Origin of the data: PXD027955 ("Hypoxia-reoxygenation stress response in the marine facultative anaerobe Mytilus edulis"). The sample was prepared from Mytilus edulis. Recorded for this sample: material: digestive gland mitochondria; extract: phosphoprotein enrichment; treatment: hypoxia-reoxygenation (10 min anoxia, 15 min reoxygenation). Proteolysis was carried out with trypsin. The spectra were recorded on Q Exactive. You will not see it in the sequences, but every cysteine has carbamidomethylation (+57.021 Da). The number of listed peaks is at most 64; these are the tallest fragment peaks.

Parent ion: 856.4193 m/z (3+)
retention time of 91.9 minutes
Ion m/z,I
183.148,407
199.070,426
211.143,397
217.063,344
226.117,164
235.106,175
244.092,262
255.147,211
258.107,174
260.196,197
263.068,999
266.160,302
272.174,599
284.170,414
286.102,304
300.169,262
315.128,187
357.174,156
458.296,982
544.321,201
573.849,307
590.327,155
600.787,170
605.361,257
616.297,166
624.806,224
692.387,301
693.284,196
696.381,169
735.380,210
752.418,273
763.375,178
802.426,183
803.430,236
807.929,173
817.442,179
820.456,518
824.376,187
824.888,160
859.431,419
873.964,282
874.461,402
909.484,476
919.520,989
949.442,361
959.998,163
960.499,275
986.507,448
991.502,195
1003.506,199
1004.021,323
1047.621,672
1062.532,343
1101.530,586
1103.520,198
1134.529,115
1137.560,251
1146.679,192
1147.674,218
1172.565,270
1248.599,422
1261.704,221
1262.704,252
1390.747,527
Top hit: WLLQGHGQAAADFADGQEQFIHK (0.99)
Modifications: none | Molecular formula: C116H167N33O34 | Error: +0.3 ppm | Share of listed intensity explained: 28% | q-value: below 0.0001 | Observed mass: 2566.236 Da
Interpreted peaks: 244.09: ADG internal; 258.11: AAD internal; 266.16: y2-H2O; 272.17: a2; 284.17: y2; 300.17: b2; 315.13: GQE internal; 544.32: y4; 616.30: b12-NH3++; 624.81: b12++; 735.38: b6; 824.38: y15++; 986.51: y8; 991.50: b9; 1062.53: b10; 1101.53: y9; 1134.53: y21++; 1172.57: y10; 1248.60: b12